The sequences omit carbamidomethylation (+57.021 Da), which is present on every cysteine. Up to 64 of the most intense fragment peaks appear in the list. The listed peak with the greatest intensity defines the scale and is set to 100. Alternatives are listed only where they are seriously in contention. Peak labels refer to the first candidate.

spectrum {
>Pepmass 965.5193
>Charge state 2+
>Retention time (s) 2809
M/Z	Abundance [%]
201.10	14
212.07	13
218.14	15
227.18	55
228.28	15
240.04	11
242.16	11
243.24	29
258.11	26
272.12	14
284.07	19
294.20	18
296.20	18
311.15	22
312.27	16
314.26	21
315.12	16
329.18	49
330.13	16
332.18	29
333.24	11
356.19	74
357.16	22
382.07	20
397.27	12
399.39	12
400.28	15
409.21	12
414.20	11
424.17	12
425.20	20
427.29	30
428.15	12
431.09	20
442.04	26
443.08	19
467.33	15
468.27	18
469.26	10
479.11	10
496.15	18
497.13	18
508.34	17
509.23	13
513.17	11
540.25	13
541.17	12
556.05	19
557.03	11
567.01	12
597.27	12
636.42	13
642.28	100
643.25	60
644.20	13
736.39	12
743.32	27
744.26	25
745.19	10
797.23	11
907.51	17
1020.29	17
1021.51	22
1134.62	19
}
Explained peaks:
y2 +AK	218.14
y3 +N	332.18
y4 +V	431.09
y6 +PN	642.28
y7 +T	743.32
b2 +IL	227.18
b3 +E	356.19
b4 +L	469.26
b5 +A	540.25
y2-NH3	201.10
y4-NH3	414.20
b3 M+1	357.16
Proposed peptides:
* ILELAEQLNYTPNVNAK | 0.99
Monoisotopic mass: 1929.0207 Da; Bonds covered: 9 of 16; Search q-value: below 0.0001; Protein: Probable HTH-type transcriptional repressor ExuR (exuR, Q9JMQ1); Organism: Bacillus subtilis; Neutral mass: 1929.024 Da; Stretches of unproven order: E6-Y10, P12-N13, A16-K17

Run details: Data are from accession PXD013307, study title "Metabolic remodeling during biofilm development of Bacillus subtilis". The sample material stems from Bacillus subtilis subsp. subtilis NCIB 3610 = ATCC 6051 = DSM 10. The sample: strain: NCIB 3610; material: pellicle biofilm cells; time: 28 h. Digestion: trypsin. Fragmentation technique: HCD. Fragment masses are of low resolution, good to about 0.5 m/z.